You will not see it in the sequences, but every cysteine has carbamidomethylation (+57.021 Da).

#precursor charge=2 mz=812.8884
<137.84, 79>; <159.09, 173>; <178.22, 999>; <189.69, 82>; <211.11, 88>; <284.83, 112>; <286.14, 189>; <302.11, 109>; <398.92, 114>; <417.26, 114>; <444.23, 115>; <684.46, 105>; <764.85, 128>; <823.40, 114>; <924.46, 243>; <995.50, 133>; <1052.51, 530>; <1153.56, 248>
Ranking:
1) VADWTGATYQDK(gg)R, confident, 99%
Modifications: a diglycine remnant of ubiquitin on K12
Molecular formula: C70H105N21O24
Precursor error: -1.2 ppm
Explained intensity: 50%
Matched peaks: 1052.51 = y8; 1153.56 = y9; 924.46 = y6; 286.14 = b3; 159.09 = immonium W; 995.50 = y7; 823.40 = y5; 417.26 = y2; 302.11 = internal DW

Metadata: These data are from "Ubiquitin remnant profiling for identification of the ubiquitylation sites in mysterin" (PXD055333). The origin of the sample is Homo sapiens. The peptides come from proteins digested with trypsin. Acquisition details: instrument Orbitrap Fusion Lumos, fragmentation HCD.